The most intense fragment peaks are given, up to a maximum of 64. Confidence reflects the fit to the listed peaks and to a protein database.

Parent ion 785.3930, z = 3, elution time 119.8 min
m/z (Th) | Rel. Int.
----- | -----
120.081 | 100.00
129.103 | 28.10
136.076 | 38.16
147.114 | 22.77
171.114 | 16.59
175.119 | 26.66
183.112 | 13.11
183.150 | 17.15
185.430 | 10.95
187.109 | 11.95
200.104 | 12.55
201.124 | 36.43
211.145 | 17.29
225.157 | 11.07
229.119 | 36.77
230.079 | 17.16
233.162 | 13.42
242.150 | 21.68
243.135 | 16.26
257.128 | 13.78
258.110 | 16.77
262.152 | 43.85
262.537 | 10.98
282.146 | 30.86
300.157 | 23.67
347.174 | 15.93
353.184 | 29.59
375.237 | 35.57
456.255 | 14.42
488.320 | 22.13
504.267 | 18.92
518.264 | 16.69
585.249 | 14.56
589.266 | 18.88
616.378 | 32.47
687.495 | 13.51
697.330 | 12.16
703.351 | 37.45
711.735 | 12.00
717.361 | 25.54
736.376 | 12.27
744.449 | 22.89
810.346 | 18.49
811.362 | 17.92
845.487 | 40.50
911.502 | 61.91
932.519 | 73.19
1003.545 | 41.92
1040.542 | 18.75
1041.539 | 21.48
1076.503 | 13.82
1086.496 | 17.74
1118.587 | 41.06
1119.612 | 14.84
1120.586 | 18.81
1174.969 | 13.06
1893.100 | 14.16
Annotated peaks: y1 +R (175.12), y2 +S (262.15), y3 +L (375.24), y4 +L (488.32), y5 +Q (616.38), y7 +TQ (845.49), y8 +S (932.52), y10 +DA (1118.59), b2 +EV (229.12), b3 +A (300.16), b5 +AF (518.26), b7 +AQ (717.36), b3-18 (282.15), b4-18 (353.18), a2 (201.12), internal VA (171.11), internal AQ (200.10), internal QL (242.15), internal QQ (257.13), internal FAQ (347.17), imm. F (120.08)
Sequence: EVAAFAQFGSDLDASTQQLLSR, very high
Mods: none
Chemical formula: C102H160N28O36
Theoretical neutral mass: 2353.1550 Da
Bonds covered: 12 of 21
Order not fixed by the main ion series: E1-V2, A4-F5, A6-Q7, F8-L12, D13-A14, T16-Q17

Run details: Enzyme used for proteolysis: trypsin. The measurements were made on Q Exactive HF.